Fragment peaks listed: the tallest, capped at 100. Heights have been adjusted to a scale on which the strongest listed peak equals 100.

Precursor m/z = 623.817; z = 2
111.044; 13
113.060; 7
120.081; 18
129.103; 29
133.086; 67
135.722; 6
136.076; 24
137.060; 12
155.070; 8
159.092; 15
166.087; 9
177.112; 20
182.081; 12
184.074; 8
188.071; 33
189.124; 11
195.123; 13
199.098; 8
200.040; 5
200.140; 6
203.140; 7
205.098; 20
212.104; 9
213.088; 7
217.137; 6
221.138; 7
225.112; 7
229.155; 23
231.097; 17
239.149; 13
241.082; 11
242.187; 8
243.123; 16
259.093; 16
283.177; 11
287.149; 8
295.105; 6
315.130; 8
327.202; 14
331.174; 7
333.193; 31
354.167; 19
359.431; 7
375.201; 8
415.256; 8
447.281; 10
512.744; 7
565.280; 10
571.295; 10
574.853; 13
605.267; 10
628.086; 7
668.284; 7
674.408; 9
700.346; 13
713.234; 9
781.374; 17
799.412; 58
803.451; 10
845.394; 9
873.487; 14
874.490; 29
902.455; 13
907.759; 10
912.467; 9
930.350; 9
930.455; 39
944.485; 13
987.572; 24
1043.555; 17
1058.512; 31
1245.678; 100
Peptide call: RLWDEVMQAV
Certainty: secure
Other contenders: none
Elemental formula: C55H87N15O16S; Theoretical neutral mass: 1245.6176 Da; Explained intensity: 18%; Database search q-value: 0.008; From protein: TRPM8 channel-associated factor 1 (TCAF1, Q9Y4C2); Protein positions: 689-698; Protein's organism: Homo sapiens; Neutral mass: 1245.619 Da
Fragment annotation: y2 = 189.12; b4 = 571.30; b5 = 700.35; b6 = 799.41; b7 = 930.46; b8 = 1058.51; b9++ = 565.28; a7 = 902.46; W immonium = 159.09

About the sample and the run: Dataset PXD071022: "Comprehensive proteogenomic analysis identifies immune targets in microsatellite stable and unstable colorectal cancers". Organism of origin: Homo sapiens. The sample: material: primary tumor tissue (colon); clinical group: colorectal signet ring cell carcinoma; extract: HLA class I peptides (W6/32 immunoprecipitation). The peptides were not produced by a protease digestion step. Instrument = Orbitrap Ascend.